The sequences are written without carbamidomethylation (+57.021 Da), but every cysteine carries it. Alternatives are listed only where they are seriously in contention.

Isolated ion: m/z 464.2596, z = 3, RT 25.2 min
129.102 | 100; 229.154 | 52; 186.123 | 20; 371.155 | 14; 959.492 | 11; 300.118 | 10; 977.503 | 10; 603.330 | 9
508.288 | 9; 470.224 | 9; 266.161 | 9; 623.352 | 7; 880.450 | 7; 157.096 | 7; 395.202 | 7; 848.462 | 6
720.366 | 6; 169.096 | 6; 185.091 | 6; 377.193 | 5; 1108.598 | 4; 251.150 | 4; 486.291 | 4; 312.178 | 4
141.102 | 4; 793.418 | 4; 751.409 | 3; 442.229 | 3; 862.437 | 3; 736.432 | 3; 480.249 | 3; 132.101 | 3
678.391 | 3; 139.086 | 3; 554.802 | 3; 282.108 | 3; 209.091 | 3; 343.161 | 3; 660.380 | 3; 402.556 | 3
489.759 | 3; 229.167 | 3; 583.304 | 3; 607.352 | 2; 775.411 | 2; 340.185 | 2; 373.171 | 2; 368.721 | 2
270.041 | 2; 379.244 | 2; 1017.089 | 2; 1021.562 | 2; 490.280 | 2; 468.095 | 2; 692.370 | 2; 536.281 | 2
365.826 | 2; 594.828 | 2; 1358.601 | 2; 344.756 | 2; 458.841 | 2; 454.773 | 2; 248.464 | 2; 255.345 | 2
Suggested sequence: GKPSDAVLHKEPL, probability 99%
Modified residues: none; Elemental formula: C62H103N17O19; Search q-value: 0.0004; Organism: Flavobacterium johnsoniae; Order taken from the database: G1-K2, D5-V7, K10-E11
Peak labels: 132.101: y1; 169.096: b2-NH3; 186.123: b2; 229.154: y2; 282.108: int. PSD-H2O; 300.118: int. PSD; 312.178: y5(2+); 340.185: y3-H2O; 368.721: y6(2+); 371.155: int. PSDA; 373.171: int. SDAV; 377.193: int. HKE-H2O; 379.244: int. LHK; 395.202: int. HKE; 402.556: y11(3+); 470.224: int. PSDAV; 486.291: y4; 508.288: b10-H2O(2+); 554.802: y10(2+); 583.304: int. PSDAVL; 603.330: y11(2+); 623.352: y5; 736.432: y6; 1021.562: y9; 1108.598: y10

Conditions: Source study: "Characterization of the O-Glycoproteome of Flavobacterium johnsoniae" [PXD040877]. Sample organism: Flavobacterium johnsoniae UW101. Recorded for this sample: strain: UW101; extract: SDS-PAGE gel bands, trypsin digest. Enzymatic digestion was performed using trypsin. Mass spectrometer: Orbitrap Fusion Lumos.